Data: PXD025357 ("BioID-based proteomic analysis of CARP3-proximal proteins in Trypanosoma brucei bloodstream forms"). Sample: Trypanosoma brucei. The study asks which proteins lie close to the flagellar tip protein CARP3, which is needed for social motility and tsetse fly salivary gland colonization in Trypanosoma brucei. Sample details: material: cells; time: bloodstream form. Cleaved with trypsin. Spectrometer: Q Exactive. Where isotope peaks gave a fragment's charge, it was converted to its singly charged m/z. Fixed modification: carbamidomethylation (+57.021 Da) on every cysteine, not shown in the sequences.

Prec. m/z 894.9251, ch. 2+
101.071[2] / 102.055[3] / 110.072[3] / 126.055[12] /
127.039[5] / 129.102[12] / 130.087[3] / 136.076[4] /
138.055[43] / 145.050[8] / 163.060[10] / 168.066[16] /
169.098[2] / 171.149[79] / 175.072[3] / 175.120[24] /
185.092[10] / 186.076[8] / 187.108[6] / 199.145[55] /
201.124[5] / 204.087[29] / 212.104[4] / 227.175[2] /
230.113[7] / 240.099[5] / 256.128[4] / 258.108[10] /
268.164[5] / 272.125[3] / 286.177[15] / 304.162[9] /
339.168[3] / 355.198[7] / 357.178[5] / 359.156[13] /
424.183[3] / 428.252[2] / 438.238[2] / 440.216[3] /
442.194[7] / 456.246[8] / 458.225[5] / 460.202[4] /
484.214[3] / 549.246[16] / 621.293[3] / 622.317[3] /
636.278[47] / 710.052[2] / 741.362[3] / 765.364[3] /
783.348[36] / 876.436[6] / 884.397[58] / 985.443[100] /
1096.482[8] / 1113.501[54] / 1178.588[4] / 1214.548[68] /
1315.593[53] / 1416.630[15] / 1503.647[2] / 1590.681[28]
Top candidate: VVSSTTTQTTFSNMER 0.99
Mods: none; Formula: C73H121N21O29S; Calculated monoisotopic mass: 1787.8360 Da; Cleavages seen: 12 of 15; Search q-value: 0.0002; Measured neutral mass: 1787.836 Da; Order not shown by the fragments: S4-T5, N13-M14
Identified fragments:
101.071[2] [imm. Q] / 102.055[3] [imm. E] / 110.072[3] [?] / 126.055[12] [?] /
127.039[5] [?] / 129.102[12] [?] / 130.087[3] [?] / 136.076[4] [?] /
138.055[43] [?] / 145.050[8] [?] / 163.060[10] [?] / 168.066[16] [?] /
169.098[2] [int VS-H2O] / 171.149[79] [a2] / 175.072[3] [int SS] / 175.120[24] [y1] /
185.092[10] [?] / 186.076[8] [?] / 187.108[6] [int VS] / 199.145[55] [b2] /
201.124[5] [?] / 204.087[29] [?] / 212.104[4] [int TQ-H2O] / 227.175[2] [?] /
230.113[7] [int TQ] / 240.099[5] [?] / 256.128[4] [?] / 258.108[10] [?] /
268.164[5] [b3-H2O] / 272.125[3] [?] / 286.177[15] [b3] / 304.162[9] [y2] /
339.168[3] [?] / 355.198[7] [b4-H2O] / 357.178[5] [?] / 359.156[13] [?] /
424.183[3] [?] / 428.252[2] [?] / 438.238[2] [?] / 440.216[3] [?] /
442.194[7] [?] / 456.246[8] [b5-H2O] / 458.225[5] [?] / 460.202[4] [?] /
484.214[3] [y8-H2O++] / 549.246[16] [y4] / 621.293[3] [?] / 622.317[3] [?] /
636.278[47] [y5] / 710.052[2] [?] / 741.362[3] [?] / 765.364[3] [?] /
783.348[36] [y6] / 876.436[6] [?] / 884.397[58] [y7] / 985.443[100] [y8] /
1096.482[8] [y9-NH3] / 1113.501[54] [y9] / 1178.588[4] [?] / 1214.548[68] [y10] /
1315.593[53] [y11] / 1416.630[15] [?] / 1503.647[2] [?] / 1590.681[28] [?]